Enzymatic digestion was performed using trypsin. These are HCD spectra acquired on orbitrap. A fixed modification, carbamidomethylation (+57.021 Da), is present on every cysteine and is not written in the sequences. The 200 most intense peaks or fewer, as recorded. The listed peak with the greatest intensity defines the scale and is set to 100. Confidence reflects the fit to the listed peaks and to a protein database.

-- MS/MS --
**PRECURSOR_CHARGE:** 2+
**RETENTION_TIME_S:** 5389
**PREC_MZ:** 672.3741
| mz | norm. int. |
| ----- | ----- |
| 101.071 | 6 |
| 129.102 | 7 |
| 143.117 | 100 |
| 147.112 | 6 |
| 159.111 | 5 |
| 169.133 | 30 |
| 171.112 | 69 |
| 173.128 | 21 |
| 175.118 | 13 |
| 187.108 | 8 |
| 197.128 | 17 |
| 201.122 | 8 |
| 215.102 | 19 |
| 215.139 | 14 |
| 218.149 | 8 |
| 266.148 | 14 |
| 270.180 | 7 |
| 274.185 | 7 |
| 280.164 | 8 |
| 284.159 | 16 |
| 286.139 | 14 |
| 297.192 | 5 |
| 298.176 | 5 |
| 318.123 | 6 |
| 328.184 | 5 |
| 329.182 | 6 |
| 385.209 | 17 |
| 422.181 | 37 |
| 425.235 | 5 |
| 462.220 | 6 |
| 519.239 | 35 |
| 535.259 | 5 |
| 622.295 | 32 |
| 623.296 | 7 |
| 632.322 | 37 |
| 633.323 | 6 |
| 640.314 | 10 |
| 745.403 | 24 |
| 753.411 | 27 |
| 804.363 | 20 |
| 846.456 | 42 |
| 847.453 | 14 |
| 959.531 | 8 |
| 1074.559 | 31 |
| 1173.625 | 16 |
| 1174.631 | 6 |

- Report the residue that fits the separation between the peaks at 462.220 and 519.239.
  Between the peaks lies a gap of 57.019, matching glycine (G), for which the residue mass is 57.021.

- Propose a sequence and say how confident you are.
  GIVDLTILGDEAK
Probability correct: 99%

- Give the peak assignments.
  143.117 [a2], 171.112 [b2], 846.456 [y8], 632.322 [y6], 519.239 [y5], 1074.559 [y10], 745.403 [y7], 215.102 [VD internal], 385.209 [b4], 197.128 [LT-H2O internal], 1173.625 [y11], 215.139 [LT internal], 286.139 [LGD internal], 847.453 [y8 isotope], 187.108 [VD-CO internal], 201.122 [y2-NH3], 959.531 [y9], 218.149 [y2], 129.102 [y1-H2O], 270.180 [b3], 462.220 [y4], 147.112 [y1], 633.323 [y6 isotope], 1174.631 [y11 isotope], 329.182 [y3-H2O], 328.184 [IVD internal]

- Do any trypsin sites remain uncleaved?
  Missed sites: 0.